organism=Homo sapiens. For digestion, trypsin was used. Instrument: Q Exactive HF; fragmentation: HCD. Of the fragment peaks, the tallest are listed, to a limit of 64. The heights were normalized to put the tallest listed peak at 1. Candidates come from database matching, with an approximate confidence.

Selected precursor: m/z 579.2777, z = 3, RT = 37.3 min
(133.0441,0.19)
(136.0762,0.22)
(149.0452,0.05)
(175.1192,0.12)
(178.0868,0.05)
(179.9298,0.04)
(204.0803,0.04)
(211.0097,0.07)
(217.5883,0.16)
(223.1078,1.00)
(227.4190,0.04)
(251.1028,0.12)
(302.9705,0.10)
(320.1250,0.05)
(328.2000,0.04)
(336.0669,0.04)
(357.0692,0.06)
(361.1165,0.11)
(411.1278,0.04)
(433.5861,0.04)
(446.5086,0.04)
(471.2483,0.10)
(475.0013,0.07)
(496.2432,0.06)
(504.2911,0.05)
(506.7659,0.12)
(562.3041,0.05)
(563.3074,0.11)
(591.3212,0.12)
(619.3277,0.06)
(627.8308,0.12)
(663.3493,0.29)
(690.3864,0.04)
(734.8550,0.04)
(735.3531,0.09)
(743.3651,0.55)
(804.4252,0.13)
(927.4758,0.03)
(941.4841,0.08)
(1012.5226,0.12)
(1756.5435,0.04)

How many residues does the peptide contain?
It has 15 residues.

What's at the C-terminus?
That is arginine (R).

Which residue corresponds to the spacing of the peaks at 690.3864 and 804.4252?
Difference 114.0388, in line with asparagine (N) (residue mass 114.0429).

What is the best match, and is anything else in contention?
SYC(cam)AEIAHNVSSKNR (0.99)

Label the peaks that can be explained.
ion	m/z
y1	175.1192
y4	504.2911
y5	591.3212
y6	690.3864
y7	804.4252
y8	941.4841
y8^2+	471.2483
y9	1012.5226
y9^2+	506.7659
y10^2+	563.3074
y11^2+	627.8308
y12^2+	663.3493
y13^2+	743.3651
b2	251.1028
b3	411.1278
y13-NH3^2+	734.8550
a2	223.1078
internal C(cam)AE	361.1165
C(cam) immonium	133.0441
Y immonium	136.0762

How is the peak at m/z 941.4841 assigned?
The ion at m/z 941.4841 is y8, corresponding to the last 8 residues (HNVSSKNR), charge 1+.